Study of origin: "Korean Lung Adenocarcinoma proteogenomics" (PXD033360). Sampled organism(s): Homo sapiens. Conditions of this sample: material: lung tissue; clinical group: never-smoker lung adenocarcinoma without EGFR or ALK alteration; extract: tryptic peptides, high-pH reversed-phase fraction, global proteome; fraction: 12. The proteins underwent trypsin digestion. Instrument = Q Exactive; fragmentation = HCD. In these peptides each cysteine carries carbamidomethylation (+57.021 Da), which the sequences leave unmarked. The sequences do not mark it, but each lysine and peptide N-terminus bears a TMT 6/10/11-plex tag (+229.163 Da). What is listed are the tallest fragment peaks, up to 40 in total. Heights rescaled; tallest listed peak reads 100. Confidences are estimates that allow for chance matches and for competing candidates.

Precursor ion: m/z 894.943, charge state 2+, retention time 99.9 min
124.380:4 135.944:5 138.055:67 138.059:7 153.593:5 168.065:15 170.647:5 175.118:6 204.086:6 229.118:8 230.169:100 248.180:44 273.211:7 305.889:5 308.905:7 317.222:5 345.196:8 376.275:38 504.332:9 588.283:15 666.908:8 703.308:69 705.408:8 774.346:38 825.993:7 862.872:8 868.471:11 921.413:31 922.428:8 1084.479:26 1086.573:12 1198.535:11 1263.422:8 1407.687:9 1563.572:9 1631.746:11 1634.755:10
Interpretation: DNEDAFYNSQK, 99%
Mods: only the fixed ones; Formula: C72[13C]8H119N17[15N]2O27; Theoretical neutral mass: 1787.8732 Da; Bond coverage: 8 of 10; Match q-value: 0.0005; From protein: TBC1 domain family member 4 (TBC1D4, O60343); Position in protein: 191-201; Taxon: Homo sapiens; Measured neutral mass: 1787.871 Da; Order not shown by the fragments: N2-E3, N8-S9
Marked peaks:
* 230.169 = whole tag
* 345.196 = b1
* 376.275 = y1
* 504.332 = y2
* 588.283 = b3
* 703.308 = b4
* 705.408 = y4
* 774.346 = b5
* 868.471 = y5
* 921.413 = b6
* 1084.479 = b7
* 1086.573 = y7